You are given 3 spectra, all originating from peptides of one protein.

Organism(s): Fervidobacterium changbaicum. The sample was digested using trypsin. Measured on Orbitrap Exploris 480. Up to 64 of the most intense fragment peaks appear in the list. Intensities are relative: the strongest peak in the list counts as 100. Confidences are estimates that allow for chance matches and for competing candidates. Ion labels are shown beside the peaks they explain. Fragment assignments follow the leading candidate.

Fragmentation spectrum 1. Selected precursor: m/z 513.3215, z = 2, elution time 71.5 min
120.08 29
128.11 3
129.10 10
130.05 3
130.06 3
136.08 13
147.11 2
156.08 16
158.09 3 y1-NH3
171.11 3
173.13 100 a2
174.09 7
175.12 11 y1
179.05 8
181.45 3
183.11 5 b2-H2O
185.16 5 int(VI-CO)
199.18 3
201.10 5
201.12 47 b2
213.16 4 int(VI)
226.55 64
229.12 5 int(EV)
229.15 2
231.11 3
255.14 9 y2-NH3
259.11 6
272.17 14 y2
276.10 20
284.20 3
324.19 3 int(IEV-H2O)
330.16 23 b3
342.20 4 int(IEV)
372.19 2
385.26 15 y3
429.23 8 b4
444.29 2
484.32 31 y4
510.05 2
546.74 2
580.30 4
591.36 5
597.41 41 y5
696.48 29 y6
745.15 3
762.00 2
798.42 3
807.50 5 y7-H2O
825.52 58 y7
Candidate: SIEVIVLPR
Certainty: almost certain

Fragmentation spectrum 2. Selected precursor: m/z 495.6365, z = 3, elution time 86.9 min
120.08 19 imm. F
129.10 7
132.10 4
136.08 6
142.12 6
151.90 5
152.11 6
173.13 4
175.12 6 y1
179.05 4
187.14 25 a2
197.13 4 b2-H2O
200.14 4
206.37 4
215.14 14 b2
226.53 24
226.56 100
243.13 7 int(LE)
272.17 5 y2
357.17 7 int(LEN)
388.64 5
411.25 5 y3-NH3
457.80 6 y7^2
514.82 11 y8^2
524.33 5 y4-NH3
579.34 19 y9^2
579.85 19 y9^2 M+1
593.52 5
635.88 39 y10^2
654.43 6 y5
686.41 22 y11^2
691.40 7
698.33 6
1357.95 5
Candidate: LTLENIFIIRPR
Certainty: almost certain

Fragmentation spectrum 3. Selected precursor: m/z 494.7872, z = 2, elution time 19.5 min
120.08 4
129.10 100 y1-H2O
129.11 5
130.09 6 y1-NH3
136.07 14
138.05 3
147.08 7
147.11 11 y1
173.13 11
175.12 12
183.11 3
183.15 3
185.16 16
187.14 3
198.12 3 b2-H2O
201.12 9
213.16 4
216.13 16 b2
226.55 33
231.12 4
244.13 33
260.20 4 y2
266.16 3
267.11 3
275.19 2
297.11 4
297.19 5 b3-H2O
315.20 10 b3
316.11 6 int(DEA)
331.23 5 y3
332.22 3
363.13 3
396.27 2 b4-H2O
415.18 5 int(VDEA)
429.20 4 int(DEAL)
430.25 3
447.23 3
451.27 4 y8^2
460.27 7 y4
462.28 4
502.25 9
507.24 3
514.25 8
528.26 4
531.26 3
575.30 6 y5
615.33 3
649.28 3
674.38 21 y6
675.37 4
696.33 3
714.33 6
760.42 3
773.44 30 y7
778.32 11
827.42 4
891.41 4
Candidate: SKVVDEALK
Certainty: almost certain

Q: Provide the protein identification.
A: Uncharacterized protein (CBS1_02750, A0ABX5QQV5).

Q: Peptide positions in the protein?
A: SIEVIVLPR (144-152), SKVVDEALK (153-161), LTLENIFIIRPR (329-340).

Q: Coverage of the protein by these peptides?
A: 30 of 422 amino acid residues (7%).